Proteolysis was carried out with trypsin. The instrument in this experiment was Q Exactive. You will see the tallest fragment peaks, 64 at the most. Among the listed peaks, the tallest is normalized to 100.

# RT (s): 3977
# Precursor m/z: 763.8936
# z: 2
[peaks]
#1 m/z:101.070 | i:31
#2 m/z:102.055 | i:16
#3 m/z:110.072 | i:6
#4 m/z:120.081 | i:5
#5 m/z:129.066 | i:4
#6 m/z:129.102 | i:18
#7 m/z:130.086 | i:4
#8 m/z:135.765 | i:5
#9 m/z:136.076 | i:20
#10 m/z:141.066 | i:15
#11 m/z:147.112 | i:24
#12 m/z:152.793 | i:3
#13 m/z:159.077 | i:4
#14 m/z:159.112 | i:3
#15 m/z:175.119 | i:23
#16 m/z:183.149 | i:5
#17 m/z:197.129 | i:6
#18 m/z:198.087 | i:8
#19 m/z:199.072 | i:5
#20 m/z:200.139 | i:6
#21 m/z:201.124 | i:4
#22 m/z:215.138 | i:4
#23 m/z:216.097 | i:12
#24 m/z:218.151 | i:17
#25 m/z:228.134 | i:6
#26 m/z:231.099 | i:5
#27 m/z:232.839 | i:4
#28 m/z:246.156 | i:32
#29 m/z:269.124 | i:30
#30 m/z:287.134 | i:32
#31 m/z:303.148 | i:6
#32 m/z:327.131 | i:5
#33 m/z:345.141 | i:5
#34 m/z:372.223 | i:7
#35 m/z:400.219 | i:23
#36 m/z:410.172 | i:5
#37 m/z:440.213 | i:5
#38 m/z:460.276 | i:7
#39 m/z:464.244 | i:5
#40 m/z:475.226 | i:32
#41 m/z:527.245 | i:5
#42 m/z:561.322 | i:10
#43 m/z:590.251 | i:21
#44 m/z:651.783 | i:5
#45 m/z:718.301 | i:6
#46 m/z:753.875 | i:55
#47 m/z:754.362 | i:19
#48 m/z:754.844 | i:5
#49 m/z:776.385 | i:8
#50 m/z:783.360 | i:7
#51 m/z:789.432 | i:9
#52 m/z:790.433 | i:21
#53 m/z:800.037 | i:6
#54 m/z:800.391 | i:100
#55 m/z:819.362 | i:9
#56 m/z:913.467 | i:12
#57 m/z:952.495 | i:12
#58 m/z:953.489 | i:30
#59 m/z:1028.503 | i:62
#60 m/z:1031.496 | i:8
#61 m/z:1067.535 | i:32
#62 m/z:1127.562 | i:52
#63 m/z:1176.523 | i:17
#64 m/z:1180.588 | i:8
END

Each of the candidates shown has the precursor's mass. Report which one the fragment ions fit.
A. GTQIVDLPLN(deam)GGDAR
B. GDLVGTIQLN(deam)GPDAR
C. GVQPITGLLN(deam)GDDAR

Answer: A (GTQIVDLPLN(deam)GGDAR).

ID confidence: confident, 99%
Fragment assignments: y8 800.391 | y10 1028.503 | y11 1127.562 | b3 287.134 | y2 246.156 | y5 475.226 | immonium Q 101.070 | b3-H2O 269.124 | y1 175.119 | b4 400.219 | y6 590.251 | b2-H2O 141.066 | y9 913.467 | a4 372.223 | y8-NH3 783.360 | int(PLN(deam)GG) 440.213 | b2 159.077